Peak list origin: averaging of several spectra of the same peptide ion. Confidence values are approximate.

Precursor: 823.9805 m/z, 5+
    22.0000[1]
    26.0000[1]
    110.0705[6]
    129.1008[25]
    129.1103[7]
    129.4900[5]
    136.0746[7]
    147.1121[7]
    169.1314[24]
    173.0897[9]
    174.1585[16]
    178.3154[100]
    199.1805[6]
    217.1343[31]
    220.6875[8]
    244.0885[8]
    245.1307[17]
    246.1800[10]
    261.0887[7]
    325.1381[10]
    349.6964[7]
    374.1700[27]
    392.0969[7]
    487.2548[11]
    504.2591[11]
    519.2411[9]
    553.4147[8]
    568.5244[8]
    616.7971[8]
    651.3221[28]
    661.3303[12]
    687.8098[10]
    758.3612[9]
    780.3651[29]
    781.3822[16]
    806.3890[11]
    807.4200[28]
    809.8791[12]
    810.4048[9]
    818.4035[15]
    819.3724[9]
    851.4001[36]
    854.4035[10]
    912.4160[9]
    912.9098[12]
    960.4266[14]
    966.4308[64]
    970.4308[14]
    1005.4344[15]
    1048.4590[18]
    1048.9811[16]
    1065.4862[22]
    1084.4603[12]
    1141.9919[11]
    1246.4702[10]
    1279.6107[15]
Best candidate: LMEIAQQQHAQQQTAGADASANN[+0.9840]AKDDDVVDAEFEEVK
How sure: about even
Alternatives: LMEIAQQQHAQQQTAGADASAN[+0.9840]NAKDDDVVDAEFEEVK (less likely)
Protein match: Chaperone protein DnaK (dnaK, P0A6Y8)
Residues: 598-635
Taxon: Escherichia coli
Interpreted peaks, taking the likeliest candidate:
147.1121 y1 +K
246.1800 y2 +V
504.2591 y4 +EE
651.3221 y5 +F
780.3651 y6 +E
851.4001 y7 +A
966.4308 y8 +D
1065.4862 y9 +V
1279.6107 y11 +DV
819.3724 y14^2 +KDD
912.4160 y16^2 +N[+0.9840]A
1048.4590 y19^2 +SAN
245.1307 b2 +LM
374.1700 b3 +E
487.2548 b4 +I
818.4035 b14^2
129.1008 y1-H2O
960.4266 y17-H2O^2
809.8791 b14-NH3^2
217.1343 a2
173.0897 internal TA
244.0885 internal GAD
261.0887 internal ME
110.0705 Imm-H
912.9098 y16^2 13C

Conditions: Sample source (organism): Escherichia coli. The experiment used HCD for fragmentation.